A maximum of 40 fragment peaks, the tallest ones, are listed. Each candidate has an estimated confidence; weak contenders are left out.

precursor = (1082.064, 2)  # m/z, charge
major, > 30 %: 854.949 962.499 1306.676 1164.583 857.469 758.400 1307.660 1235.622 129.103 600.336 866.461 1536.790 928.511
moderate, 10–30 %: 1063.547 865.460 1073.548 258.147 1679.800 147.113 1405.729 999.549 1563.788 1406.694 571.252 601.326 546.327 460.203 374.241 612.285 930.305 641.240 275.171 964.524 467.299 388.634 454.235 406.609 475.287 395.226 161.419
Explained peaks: 129.103 is y1-H2O; 147.113 is y1; 258.147 is y2-NH3; 275.171 is y2; 374.241 is y3; 467.299 is b5-H2O; 475.287 is y4; 546.327 is y5; 600.336 is b6; 601.326 is b13²⁺; 758.400 is b8; 857.469 is b9; 865.460 is y8; 928.511 is b10; 962.499 is y9; 999.549 is b11; 1063.547 is y10; 1073.548 is parent-NH3²⁺; 1164.583 is y11; 1235.622 is y12; 1306.676 is y13; 1405.729 is y14; 1563.788 is y16
Assignment: KVASVDSAVAATTPTSMATVQK
How sure: almost certain, 99%
Modified residues: none; Organism: Homo sapiens; Residues the ladder does not order: K1-D6, S7-A8, T15-M17

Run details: The sample was prepared from Homo sapiens. Enzyme: trypsin. Fragmented using HCD.